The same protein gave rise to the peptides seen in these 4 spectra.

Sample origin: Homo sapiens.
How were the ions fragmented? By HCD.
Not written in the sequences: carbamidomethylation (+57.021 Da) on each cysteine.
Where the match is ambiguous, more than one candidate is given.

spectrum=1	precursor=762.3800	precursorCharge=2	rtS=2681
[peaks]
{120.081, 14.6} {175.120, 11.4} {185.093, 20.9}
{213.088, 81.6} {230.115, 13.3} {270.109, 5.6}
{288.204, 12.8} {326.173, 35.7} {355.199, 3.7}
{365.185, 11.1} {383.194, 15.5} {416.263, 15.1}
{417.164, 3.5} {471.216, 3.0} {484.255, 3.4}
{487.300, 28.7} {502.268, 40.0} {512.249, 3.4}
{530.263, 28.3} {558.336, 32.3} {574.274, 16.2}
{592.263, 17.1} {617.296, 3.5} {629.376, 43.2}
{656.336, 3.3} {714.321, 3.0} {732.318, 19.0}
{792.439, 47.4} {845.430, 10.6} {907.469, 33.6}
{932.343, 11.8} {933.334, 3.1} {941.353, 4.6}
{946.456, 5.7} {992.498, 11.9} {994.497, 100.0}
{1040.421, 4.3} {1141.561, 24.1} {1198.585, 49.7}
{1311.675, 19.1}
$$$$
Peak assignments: 120.081 -> imm(F); 175.120 -> y1; 185.093 -> a2; 213.088 -> b2; 288.204 -> y2; 326.173 -> b3; 355.199 -> a4; 365.185 -> b4-H2O; 383.194 -> b4; 416.263 -> y3; 487.300 -> y4; 502.268 -> a5; 512.249 -> b5-H2O; 530.263 -> b5; 558.336 -> y5; 617.296 -> b6; 629.376 -> y6; 656.336 -> y12++; 732.318 -> b7; 792.439 -> y7; 907.469 -> y8; 994.497 -> y9; 1141.561 -> y10; 1198.585 -> y11; 1311.675 -> y12
Likeliest peptide: PDLGFSDYAAAQLR
Estimated confidence: 99%

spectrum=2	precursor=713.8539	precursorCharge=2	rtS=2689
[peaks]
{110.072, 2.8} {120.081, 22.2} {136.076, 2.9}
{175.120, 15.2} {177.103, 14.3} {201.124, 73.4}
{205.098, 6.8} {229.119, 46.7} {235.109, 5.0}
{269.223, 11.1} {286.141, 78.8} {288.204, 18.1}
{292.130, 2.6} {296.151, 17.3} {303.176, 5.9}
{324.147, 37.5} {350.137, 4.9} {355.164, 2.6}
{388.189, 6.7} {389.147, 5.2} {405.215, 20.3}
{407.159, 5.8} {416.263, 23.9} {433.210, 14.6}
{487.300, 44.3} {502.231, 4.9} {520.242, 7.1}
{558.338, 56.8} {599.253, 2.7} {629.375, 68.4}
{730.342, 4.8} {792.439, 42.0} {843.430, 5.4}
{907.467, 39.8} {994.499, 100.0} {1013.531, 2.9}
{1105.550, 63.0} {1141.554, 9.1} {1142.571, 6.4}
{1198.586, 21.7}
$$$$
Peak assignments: 120.081 -> imm(F); 136.076 -> imm(Y); 175.120 -> y1; 177.103 -> internal-GF-CO; 201.124 -> a2; 205.098 -> internal-GF; 229.119 -> b2; 235.109 -> internal-FS; 286.141 -> b3; 288.204 -> y2; 292.130 -> internal-GFS; 350.137 -> internal-FSD; 405.215 -> a4; 407.159 -> internal-GFSD; 416.263 -> y3; 433.210 -> b4; 487.300 -> y4; 502.231 -> b5-H2O; 520.242 -> b5; 558.338 -> y5; 629.375 -> y6; 792.439 -> y7; 907.467 -> y8; 994.499 -> y9; 1198.586 -> y11
Likeliest peptide: DLGFSDYAAAQLR
Estimated confidence: 99%

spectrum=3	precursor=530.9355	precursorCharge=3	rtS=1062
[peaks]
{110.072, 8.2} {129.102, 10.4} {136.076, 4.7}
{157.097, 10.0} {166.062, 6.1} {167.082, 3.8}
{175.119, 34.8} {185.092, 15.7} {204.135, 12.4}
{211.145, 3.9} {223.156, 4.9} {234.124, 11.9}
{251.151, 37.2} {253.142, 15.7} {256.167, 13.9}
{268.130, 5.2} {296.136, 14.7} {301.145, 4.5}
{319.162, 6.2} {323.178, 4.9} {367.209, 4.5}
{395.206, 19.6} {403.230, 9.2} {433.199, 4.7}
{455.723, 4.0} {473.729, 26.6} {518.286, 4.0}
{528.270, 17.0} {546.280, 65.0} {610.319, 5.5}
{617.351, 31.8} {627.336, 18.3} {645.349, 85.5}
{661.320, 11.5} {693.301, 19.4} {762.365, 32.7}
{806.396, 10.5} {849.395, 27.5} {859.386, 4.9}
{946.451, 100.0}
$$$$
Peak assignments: 110.072 -> imm(H); 157.097 -> internal-PS-CO; 167.082 -> internal-PS-H2O; 175.119 -> y1; 185.092 -> internal-PS; 223.156 -> a2; 251.151 -> b2; 296.136 -> internal-HGT; 323.178 -> b6++; 395.206 -> internal-GTHV; 403.230 -> y3; 473.729 -> y8++; 518.286 -> a5; 528.270 -> b5-H2O; 546.280 -> b5; 617.351 -> a6; 627.336 -> b6-H2O; 645.349 -> b6; 661.320 -> y5; 762.365 -> y6; 849.395 -> y7; 946.451 -> y8
Likeliest peptide: LHGTHVPSTEEIDR
Estimated confidence: 99%

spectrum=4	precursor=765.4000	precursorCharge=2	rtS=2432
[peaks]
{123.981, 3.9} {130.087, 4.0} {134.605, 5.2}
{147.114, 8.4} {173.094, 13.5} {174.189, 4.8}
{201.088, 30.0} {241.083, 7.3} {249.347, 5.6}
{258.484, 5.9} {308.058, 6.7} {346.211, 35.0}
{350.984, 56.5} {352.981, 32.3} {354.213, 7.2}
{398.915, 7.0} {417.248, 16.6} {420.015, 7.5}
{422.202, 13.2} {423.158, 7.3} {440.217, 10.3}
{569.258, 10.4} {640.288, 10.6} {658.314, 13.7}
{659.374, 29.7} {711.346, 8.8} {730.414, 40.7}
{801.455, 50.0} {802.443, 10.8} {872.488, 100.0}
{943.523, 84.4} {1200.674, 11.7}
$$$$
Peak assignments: 130.087 -> y1-NH3; 147.114 -> y1; 173.094 -> a2; 201.088 -> b2; 346.211 -> y3; 417.248 -> y4; 569.258 -> b6-H2O; 640.288 -> b7-H2O; 658.314 -> b7; 659.374 -> y6; 711.346 -> b8-H2O; 730.414 -> y7; 801.455 -> y8; 872.488 -> y9; 943.523 -> y10; 1200.674 -> y13
Likeliest peptide: AEEGSLAAAAELAAQK
Estimated confidence: 99%

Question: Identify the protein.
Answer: Pre-mRNA-splicing factor SYF2 (SYF2, O95926).

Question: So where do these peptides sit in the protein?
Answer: AEEGSLAAAAELAAQK (14-29), PDLGFSDYAAAQLR (120-133), DLGFSDYAAAQLR (121-133), LHGTHVPSTEEIDR (168-181).

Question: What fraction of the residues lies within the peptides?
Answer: Covered residues: 44/243 (18%).